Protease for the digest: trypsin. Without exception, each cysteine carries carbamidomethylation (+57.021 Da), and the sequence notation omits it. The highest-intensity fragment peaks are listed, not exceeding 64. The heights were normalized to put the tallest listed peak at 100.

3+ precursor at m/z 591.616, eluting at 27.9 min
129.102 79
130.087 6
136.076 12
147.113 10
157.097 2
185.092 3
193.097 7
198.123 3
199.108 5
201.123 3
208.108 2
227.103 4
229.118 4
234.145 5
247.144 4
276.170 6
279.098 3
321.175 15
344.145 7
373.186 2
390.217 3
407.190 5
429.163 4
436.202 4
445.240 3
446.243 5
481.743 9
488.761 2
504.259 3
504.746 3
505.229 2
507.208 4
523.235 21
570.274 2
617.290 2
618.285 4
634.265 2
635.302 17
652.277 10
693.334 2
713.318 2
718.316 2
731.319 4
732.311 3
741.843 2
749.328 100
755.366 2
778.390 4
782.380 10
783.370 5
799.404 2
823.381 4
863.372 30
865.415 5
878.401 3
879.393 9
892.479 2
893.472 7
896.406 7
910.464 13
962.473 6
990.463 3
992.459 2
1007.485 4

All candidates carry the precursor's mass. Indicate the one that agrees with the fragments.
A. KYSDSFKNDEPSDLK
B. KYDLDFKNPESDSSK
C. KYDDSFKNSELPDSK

B; KYDLDFKNPESDSSK.

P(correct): 0.99
Matched peaks: 749.328 = y7 | 129.102 = y1-18 | 863.372 = y8 | 523.235 = y5 | 635.302 = b5 | 321.175 = y3 | 910.464 = b7 | 136.076 = Y immonium | 652.277 = y6 | 147.113 = y1 | 782.380 = b6 | 344.145 = int(DLD) | 130.087 = y1-17 | 276.170 = int(FK) | 199.108 = int(PE-28) | 407.190 = b3 | 234.145 = y2 | 227.103 = int(PE) | 436.202 = y4 | 1007.485 = b8-17 | 429.163 = int(PESD) | 507.208 = int(YDLD) | 731.319 = y7-18 | 229.118 = int(DL) | 279.098 = int(YD) | 732.311 = y7-17 | 201.123 = int(DL-28) | 634.265 = y6-18 | 617.290 = b5-18 | 718.316 = b12-17^2 | 505.229 = y5-18